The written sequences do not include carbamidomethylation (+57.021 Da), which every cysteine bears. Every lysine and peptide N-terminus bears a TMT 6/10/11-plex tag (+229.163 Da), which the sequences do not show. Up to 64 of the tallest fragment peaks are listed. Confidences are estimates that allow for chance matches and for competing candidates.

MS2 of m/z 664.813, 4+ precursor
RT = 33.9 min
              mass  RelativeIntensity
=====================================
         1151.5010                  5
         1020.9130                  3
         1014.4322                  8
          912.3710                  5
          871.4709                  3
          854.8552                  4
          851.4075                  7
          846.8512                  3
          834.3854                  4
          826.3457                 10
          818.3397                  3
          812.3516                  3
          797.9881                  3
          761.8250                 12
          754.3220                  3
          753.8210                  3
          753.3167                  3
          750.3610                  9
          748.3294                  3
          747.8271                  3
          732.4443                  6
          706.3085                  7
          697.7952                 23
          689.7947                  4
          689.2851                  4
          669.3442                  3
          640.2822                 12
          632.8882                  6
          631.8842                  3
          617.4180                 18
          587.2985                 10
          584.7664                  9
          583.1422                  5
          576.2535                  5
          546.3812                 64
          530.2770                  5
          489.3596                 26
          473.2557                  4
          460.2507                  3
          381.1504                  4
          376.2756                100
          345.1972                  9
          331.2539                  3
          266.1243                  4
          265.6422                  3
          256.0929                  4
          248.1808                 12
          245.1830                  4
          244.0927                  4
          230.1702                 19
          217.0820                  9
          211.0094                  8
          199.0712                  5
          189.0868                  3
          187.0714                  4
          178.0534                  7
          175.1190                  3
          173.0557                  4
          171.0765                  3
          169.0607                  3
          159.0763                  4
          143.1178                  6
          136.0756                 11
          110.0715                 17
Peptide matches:
  DQGGYTM[Dioxidation]HQDQEGDTDAGLK [high, 90%]
PTMs: dioxidation on M7 | Molecular formula: C103[13C]8H172N28[15N]2O43S | Matched intensity: 80% | Cleavages seen: 19 of 19 | Species: Homo sapiens
Assignments:
ion	m/z
immonium H	110.0715
immonium Y	136.0756
EG-CO internal	159.0763
EG-H2O internal	169.0607
GD internal	173.0557
EG internal	187.0714
DT-CO internal	189.0868
DT-H2O internal	199.0712
DT internal	217.0820
intact tag	230.1702
QD internal	244.0927
y2 2+	245.1830
HQ internal	266.1243
b1	345.1972
y1	376.2756
HQD internal	381.1504
b2	473.2557
y2	489.3596
b3	530.2770
y3	546.3812
b8 2+	576.2535
b4	587.2985
y4	617.4180
b9 2+	640.2822
b10-NH3 2+	689.2851
b10 2+	697.7952
y5	732.4443
b5	750.3610
b11-NH3 2+	753.3167
b11-NH3 2+ isotope	753.8210
b11-NH3 2+ 2nd isotope	754.3220
b11 2+	761.8250
b12 2+	826.3457
b6-NH3	834.3854
b6	851.4075
b13 2+	854.8552
b14 2+	912.3710
b7	1014.4322
b8	1151.5010

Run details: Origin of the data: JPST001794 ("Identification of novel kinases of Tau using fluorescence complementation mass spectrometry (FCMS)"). In terms of species, the sample is from Homo sapiens. The study looks for new protein kinases that phosphorylate Tau, using fluorescence complementation mass spectrometry (FCMS) with Tau and kinase fluorescent fragment libraries. Candidate kinases were then tested by in vitro phosphorylation of Tau, with LC-MS/MS used to map the phosphosites. Sample details: treatment: in vitro phosphorylation by ZAP70. The sample was digested using trypsin.